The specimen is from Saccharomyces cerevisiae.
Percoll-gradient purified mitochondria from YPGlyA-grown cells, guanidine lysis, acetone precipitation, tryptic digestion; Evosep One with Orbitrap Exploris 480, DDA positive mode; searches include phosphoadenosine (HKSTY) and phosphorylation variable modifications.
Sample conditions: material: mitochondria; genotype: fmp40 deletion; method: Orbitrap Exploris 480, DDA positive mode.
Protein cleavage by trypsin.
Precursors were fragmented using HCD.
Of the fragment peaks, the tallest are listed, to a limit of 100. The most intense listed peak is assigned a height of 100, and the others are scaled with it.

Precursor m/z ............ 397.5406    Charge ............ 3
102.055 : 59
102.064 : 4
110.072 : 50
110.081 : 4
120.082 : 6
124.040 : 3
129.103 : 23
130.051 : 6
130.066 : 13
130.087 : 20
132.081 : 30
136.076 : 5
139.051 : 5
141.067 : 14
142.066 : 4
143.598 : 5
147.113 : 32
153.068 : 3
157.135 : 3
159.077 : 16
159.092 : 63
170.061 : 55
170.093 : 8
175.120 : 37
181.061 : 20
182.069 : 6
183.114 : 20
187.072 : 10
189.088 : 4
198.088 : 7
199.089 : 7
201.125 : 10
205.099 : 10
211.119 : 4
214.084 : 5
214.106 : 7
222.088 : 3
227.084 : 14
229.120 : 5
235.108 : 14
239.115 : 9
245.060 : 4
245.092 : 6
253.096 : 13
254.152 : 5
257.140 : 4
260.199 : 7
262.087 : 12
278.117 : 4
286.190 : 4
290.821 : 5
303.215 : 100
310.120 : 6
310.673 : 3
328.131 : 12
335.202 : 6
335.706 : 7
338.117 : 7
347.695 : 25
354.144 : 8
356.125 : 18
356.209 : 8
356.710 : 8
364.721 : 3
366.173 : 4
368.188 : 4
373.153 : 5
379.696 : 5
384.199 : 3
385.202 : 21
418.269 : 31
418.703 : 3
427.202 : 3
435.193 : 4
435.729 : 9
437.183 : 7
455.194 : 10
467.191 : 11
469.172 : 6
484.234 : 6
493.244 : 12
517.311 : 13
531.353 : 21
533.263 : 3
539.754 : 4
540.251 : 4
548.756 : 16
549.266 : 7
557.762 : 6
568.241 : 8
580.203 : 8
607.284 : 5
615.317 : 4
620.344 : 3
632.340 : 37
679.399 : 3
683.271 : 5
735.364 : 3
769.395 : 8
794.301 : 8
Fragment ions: y(1)+ +K (147.11); y(2)+ +R (303.22); y(5)+ +TES (620.34); y(5)++ (310.67); y(6)+ +D (735.36); y(6)++ (368.19); y(1)-H2O+ (129.10); y(1)-NH3+ (130.09); y(2)-NH3+ (286.19); y(2)-NH3++ (143.60); imm E (102.06)
Putative IDs: {"NDILDTESRK": 0.85}
Elemental formula: C48H83N15O20
Calculated monoisotopic mass: 1189.5939 Da
Cleavages seen: 4 of 9
From protein: Putative mitochondrial translation system component PET127 (PET127, P32606)
Residues: 656-665
Apparently also in the isolation window: WGEVEDTHDVDKR, charge 4, m/z 397.19; its peaks: y(1)+ (175.12); b(3)+ (373.15); y(4)+ (517.31); y(5)+ (632.34); y(6)+ (769.40)